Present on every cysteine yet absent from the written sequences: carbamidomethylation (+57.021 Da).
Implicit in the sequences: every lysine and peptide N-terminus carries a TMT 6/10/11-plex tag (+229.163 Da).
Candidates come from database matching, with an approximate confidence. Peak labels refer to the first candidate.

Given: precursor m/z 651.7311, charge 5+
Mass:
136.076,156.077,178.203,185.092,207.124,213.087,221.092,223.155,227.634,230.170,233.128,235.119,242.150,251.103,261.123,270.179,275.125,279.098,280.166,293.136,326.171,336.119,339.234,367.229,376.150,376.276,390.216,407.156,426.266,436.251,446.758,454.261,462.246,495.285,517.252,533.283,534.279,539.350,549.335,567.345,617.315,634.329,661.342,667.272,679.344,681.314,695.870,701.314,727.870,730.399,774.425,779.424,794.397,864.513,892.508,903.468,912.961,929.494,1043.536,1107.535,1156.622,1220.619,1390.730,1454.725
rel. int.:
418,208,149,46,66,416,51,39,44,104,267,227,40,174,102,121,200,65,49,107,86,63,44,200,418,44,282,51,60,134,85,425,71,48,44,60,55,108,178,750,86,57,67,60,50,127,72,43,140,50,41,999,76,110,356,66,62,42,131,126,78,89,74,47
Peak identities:
* 156.077 = y1
* 293.136 = y2
* 136.076 = y3 3+
* 534.279 = y4
* 681.314 = y5
* 794.397 = y6
* 1107.535 = y9
* 1220.619 = y10
* 679.344 = y11 2+
* 1454.725 = y12
* 727.870 = y12 2+
* 912.961 = y16 2+
* 367.229 = b1
* 454.261 = b2
* 227.634 = b2 2+
* 567.345 = b3
* 779.424 = b5
* 390.216 = b5 2+
* 892.508 = b6
* 446.758 = b6 2+
* 495.285 = b7 2+
* 634.329 = b9 2+
* 275.125 = y2-H2O
* 517.252 = y4-NH3
* 617.315 = y5-CH4SO
* 730.399 = y6-CH4SO
* 929.494 = y8-CH4SO
* 1043.536 = y9-CH4SO
* 1156.622 = y10-CH4SO
* 1390.730 = y12-CH4SO
* 695.870 = y12-CH4SO 2+
* 436.251 = b2-H2O
* 549.335 = b3-H2O
* 339.234 = a1
* 426.266 = a2
* 539.350 = a3
* 864.513 = a6
* 185.092 = int(PD-CO)
* 207.124 = int(PH-CO)
* 213.087 = int(PD)
* 221.092 = int(YG)
* 233.128 = int(PY-CO)
* 235.119 = int(PH)
* 242.150 = int(QI)
* 251.103 = int(YD-CO)
* 261.123 = int(PY)
* 279.098 = int(YD)
* 326.171 = int(LPD)
* 336.119 = int(DYG)
* 376.150 = int(PYD)
* 407.156 = int(DYGA)
* 462.246 = int(PHIN)
* 533.283 = int(PHINA)
* 661.342 = int(PHINAQ)
* 667.272 = int(PYDYGA)
* 701.314 = int(PDLPYD)
* 230.170 = whole tag
Peptide call: HSLPDLPYDYGALEPHINAQIM(ox)QLHH
Estimated confidence: 0.99
Other contenders: none
Modified residues: oxidation on M22
Error: +0.3 ppm
Matched intensity: 94%
Bonds covered: 18 of 25
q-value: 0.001
From protein: Superoxide dismutase [Mn], mitochondrial (Sod2, P09671)
Protein positions: 26-51
Taxon: Mus musculus
Neutral mass: 3253.619 Da
Residues whose order the peaks leave open: P4-D5, Y8-D9, G11-E14, N18-Q20

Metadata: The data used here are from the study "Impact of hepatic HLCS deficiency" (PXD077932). Source organism: Mus musculus. Sample details: run type: fraction series; material: liver; genotype: Hlcs floxed; time: 24 h fasted; tmt mix: eGFP-injected control and iCre-injected Hlcs liver knockout; fraction: 2. Enzymatic digestion was performed using trypsin. Note that the data were acquired on Orbitrap Fusion Lumos with HCD fragmentation.